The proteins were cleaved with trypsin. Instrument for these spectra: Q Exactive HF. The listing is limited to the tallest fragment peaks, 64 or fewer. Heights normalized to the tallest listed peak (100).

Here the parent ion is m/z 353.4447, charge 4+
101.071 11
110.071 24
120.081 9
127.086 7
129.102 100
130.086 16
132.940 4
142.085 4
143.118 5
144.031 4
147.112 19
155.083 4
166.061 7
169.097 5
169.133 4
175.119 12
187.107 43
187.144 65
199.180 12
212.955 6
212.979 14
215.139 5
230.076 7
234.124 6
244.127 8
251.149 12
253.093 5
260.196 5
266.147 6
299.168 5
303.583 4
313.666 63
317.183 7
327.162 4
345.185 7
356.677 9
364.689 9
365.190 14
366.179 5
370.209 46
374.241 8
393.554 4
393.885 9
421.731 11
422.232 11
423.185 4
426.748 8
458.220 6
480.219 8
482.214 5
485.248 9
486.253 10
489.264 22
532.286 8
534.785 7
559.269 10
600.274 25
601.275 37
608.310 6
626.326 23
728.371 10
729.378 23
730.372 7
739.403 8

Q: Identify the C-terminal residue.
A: That is lysine (K).

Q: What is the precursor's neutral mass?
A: In daltons, 1409.750, from (m/z − 1.00728) × 4.

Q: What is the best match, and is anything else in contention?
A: DVKDTILHDNLK
How sure: 0.99

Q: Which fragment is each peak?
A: imm. H = 110.071 | y1-18 = 129.102 | y1-17 = 130.086 | y1 = 147.112 | a2 = 187.107 | y2 = 260.196 | y5^2 = 313.666 | y6^2 = 370.209 | y3 = 374.241 | y7^2 = 426.748 | b4 = 458.220 | int(LHDN) = 480.219 | y4 = 489.264 | y9^2 = 534.785 | b5 = 559.269 | y5-18 = 608.310 | y5 = 626.326 | y6 = 739.403

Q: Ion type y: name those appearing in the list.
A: y1, y2, y3, y4, y5, y6, y7 and y9.

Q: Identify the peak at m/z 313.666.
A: m/z 313.666 is due to y5^2, that is, the last 5 residues (HDNLK), charge 2+.